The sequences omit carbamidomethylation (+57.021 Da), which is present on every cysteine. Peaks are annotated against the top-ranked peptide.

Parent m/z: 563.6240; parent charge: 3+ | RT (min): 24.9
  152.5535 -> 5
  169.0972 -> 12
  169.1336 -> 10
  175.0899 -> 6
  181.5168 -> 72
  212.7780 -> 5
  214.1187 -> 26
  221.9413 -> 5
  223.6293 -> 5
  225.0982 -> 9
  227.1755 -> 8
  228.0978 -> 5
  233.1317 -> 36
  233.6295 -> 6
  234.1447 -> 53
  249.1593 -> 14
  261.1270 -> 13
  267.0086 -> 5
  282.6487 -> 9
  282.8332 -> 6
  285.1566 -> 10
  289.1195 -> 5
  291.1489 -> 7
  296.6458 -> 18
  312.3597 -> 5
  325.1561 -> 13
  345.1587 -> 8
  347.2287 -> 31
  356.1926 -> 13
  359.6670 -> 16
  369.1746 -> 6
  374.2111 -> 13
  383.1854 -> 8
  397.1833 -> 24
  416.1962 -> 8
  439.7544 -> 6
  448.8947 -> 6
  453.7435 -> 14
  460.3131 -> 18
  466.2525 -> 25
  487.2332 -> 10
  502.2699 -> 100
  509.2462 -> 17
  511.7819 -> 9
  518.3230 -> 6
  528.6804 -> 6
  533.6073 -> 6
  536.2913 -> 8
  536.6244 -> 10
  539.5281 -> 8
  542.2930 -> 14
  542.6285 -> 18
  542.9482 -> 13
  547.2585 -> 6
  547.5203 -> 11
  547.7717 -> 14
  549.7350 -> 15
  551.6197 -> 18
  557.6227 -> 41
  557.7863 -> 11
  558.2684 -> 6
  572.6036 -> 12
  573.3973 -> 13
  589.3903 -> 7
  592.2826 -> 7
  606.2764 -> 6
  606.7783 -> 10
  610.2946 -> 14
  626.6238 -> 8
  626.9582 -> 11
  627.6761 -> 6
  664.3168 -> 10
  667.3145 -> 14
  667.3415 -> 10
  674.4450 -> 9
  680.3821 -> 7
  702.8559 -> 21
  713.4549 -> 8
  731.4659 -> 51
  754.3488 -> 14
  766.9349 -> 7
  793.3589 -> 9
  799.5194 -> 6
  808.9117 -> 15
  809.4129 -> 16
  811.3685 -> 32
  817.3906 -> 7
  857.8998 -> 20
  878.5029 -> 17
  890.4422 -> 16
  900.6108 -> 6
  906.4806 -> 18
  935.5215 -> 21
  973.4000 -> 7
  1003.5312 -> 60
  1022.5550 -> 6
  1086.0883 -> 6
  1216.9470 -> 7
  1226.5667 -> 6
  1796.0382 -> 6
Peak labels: 502.2699 y9++, 1003.5312 y9+, 557.6227 precursor-H2O+++, 214.1187 b3+, 466.2525 y4+, 702.8559 y13++, 906.4806 y8+, 453.7435 y8++, 356.1926 b5+, 557.7863 y10-NH3++, 285.1566 b4+, 667.3415 y12++, 487.2332 b6+, 345.1587 int(AAAM), 680.3821 y6+, 233.6295 y4++, 558.2684 b7+
Likeliest peptide: AAAAAMAQPPETLPHGR 99%
Elemental formula: C72H117N23O22S | Precursor mass error: +2.2 ppm | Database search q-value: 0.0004 | Protein: Fungal lipase-type domain-containing protein (CHLRE_14g622800v5, A0A2K3CY29) | Residues: 505-521 | Residues the ladder does not order: P10-E11, T12-L13, P14-R17

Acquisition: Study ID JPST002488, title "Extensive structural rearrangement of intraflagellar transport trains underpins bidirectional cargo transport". Sample species: Chlamydomonas reinhardtii. Conditions of this sample: strain: CC-4422 (dhc1b-3, mt+); genotype: dhc1b-3 temperature-sensitive dynein-2 heavy chain mutant; material: cilia; treatment: 34 °C for 10 hours, in situ DSSO cross-linking; medium: Tris-acetate-phosphate (TAP); extract: DSSO cross-linked peptides, size exclusion chromatography fraction; fraction: SEC C4. Digestion was done with trypsin. Spectra were acquired on Orbitrap Eclipse.